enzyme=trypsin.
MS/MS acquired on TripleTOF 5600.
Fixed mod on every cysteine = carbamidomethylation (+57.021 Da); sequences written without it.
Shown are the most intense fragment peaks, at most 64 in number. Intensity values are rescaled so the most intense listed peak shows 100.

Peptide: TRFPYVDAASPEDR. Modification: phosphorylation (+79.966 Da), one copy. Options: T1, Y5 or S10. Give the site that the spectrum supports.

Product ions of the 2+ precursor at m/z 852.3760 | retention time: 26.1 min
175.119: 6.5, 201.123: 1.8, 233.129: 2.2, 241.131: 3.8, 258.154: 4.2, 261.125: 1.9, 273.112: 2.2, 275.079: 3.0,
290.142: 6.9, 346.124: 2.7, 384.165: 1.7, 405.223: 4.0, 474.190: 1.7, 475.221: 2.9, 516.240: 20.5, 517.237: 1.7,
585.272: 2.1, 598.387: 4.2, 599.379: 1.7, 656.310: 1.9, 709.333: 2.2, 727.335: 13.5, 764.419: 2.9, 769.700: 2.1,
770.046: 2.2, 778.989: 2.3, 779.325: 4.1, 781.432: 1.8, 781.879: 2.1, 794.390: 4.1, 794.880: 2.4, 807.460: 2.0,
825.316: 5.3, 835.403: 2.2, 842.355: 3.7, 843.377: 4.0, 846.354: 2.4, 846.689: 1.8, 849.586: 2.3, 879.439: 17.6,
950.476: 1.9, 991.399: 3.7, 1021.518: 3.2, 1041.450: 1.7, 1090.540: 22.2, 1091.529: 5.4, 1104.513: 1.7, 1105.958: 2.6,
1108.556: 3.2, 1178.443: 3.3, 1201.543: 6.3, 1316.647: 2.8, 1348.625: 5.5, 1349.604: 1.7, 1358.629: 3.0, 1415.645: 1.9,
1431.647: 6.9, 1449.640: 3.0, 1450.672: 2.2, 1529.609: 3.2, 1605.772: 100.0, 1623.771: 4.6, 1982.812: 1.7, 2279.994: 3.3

There is a fit between y7+ at 825.316, b7+ at 879.439 and b9+ at 1021.518 and S10, and none between y7+ at 825.316, b7+ at 879.439 and b9+ at 1021.518 and Y5. With the modification on S10 there is a fit to b2+ at 258.154, y7+ at 825.316 and b7+ at 879.439; with it on T1 there is not. Position of the modification: S10. Written out: TRFPYVDAAS[Phospho]PEDR.

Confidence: 99%
Assignments: 175.119 [y1+ +R], 290.142 [y2+ +D], 516.240 [y4+ +PE], 825.316 [y7+ +AAS[Phospho]], 258.154 [b2+ +TR], 405.223 [b3+ +F], 764.419 [b6+ +PYV], 879.439 [b7+ +D], 950.476 [b8+ +A], 1021.518 [b9+ +A], 1529.609 [b13+], 585.272 [y5-H3PO4+], 656.310 [y6-H3PO4+], 727.335 [y7-H3PO4+], 842.355 [y8-H3PO4+], 1104.513 [y10-H3PO4+], 1201.543 [y11-H3PO4+], 1348.625 [y12-H3PO4+], 241.131 [b2-NH3+], 1090.540 [b10-H3PO4+], 1316.647 [b12-H3PO4+], 1431.647 [b13-H3PO4+], 843.377 [precursor-H2O++], 233.129 [int(PY-CO)], 261.125 [int(PY)], 475.221 [int(PYVD)]